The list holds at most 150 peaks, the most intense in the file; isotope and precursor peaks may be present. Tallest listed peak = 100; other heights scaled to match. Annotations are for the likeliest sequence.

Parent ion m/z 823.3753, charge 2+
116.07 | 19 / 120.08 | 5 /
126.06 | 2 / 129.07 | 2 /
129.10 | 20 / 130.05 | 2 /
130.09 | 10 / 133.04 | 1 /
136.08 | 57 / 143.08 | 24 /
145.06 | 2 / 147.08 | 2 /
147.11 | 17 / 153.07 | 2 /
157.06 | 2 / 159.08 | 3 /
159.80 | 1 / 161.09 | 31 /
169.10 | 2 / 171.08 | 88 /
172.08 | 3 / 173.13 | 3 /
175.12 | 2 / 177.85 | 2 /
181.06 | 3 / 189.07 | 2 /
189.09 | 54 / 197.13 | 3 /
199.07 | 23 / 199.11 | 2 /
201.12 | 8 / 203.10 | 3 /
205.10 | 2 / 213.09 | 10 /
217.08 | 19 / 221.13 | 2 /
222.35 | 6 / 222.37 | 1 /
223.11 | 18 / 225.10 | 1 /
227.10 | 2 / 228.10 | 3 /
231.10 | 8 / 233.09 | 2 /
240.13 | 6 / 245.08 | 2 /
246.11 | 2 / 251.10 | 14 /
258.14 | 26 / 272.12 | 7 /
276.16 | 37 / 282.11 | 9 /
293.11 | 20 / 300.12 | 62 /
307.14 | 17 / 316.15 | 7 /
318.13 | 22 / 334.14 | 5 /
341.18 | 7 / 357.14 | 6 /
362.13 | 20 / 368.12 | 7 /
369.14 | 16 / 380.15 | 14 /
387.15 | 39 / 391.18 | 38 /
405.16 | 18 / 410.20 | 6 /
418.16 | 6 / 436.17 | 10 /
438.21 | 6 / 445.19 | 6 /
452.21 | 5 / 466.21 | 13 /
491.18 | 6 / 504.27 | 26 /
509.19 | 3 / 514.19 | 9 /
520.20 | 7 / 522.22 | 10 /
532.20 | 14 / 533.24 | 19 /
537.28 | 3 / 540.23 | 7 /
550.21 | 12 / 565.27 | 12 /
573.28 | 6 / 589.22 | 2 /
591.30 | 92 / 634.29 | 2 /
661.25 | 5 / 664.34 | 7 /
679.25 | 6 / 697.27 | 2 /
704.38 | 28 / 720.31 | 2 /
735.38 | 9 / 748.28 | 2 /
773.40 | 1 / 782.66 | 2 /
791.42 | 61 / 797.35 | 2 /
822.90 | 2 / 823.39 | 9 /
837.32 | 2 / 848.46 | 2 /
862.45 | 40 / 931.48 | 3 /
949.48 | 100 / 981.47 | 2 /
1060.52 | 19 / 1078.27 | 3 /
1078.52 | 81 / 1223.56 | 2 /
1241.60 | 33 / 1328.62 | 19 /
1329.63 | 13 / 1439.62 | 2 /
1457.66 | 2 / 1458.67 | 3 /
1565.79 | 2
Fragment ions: {"147.11": "y1 +K", "276.16": "y2 +E", "391.18": "y3 +D", "504.27": "y4 +L", "591.30": "y5 +S", "704.38": "y6 +I", "791.42": "y7 +S", "862.45": "y8 +A", "949.48": "y9 +S", "1078.52": "y10 +E", "1241.60": "y11 +Y", "1328.62": "y12 +S", "1457.66": "y13 +E", "189.09": "b2 +ST", "318.13": "b3 +E", "405.16": "b4 +S", "697.27": "b6 +YE", "129.10": "y1-H2O", "130.09": "y1-NH3", "258.14": "y2-H2O", "573.28": "y5-H2O", "773.40": "y7-H2O", "931.48": "y9-H2O", "1060.52": "y10-H2O", "171.08": "b2-H2O", "300.12": "b3-H2O", "387.15": "b4-H2O", "550.21": "b5-H2O", "679.25": "b6-H2O", "837.32": "b8-H2O", "161.09": "a2", "159.08": "internal-SA", "173.13": "internal-SI-CO", "199.07": "internal-ES-H2O", "201.12": "internal-SI", "203.10": "internal-TE-CO", "213.09": "internal-TE-H2O", "217.08": "internal-ES", "223.11": "internal-SY-CO", "228.10": "internal-SAS-H2O", "231.10": "internal-TE", "233.09": "internal-SY-H2O", "245.08": "internal-DE", "246.11": "internal-SAS", "251.10": "internal-SY", "293.11": "internal-YE", "316.15": "internal-SLD", "362.13": "internal-ESY-H2O", "380.15": "internal-ESY", "509.19": "internal-ESYE", "136.08": "imm(Y)", "172.08": "b2-H2O isotope", "1329.63": "y12 isotope", "1458.67": "y13 isotope"}
Proposed sequence: STESYESASISLDEK 99%
Molecular formula: C68H108N16O31 | Calculated monoisotopic mass: 1644.7366 Da | Precursor mass error: -0.4 ppm | Bonds covered: 13 of 14 | Measured neutral mass: 1644.736 Da | Order not shown by the fragments: S1-T2

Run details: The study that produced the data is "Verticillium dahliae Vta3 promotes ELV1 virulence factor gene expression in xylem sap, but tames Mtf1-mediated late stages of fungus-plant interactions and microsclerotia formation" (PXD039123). The sample was sourced from Verticillium dahliae JR2. Recorded for this sample: strain: JR2; material: mycelium; medium: potato dextrose medium; time: 5 days growth; extract: GFP-Trap pull-down eluate. Protein digestion was performed with trypsin. The peptides were measured on Q Exactive HF. Multiply charged fragments may be listed at their singly charged m/z, since the data were charge-deconvoluted.